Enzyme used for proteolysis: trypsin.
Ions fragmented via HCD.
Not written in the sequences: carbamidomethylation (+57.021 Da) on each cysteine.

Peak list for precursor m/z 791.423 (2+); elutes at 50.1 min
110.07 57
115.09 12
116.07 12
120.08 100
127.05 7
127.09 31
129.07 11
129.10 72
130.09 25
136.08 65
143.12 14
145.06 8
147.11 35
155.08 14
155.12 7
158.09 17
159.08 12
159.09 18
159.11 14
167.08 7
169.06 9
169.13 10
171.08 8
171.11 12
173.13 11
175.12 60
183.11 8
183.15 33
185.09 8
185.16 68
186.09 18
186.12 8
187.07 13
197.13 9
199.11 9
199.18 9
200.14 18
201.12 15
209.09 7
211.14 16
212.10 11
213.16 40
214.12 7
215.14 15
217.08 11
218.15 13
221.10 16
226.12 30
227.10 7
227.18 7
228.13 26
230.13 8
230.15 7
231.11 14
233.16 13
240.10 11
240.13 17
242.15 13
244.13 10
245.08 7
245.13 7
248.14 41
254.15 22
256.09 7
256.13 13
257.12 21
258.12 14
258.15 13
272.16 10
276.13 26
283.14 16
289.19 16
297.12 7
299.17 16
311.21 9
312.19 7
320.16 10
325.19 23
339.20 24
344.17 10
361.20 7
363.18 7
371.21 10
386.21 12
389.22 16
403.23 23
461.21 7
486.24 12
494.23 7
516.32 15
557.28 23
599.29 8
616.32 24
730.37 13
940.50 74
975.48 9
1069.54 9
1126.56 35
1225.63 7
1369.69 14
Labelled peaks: y1 at 175.12, y2 at 361.20, y5 at 616.32, y6 at 730.37, y8 at 940.50, y9 at 1069.54, y10 at 1126.56, y11 at 1225.63, y13 at 1369.69, b2 at 213.16, y1-NH3 at 158.09, y2-NH3 at 344.17, y5-NH3 at 599.29, b4-H2O at 339.20, a2 at 185.16, internal GSV-H2O at 226.12, internal LGS-H2O at 240.13, internal GSV at 244.13, internal PSA at 256.13, internal LGS at 258.15, internal PIN at 325.19, imm W at 159.09
First choice: VLGSVGEPINPSAWR
How sure: firm
Other possibilities: -
Mods: none
Share of listed intensity explained: 29%
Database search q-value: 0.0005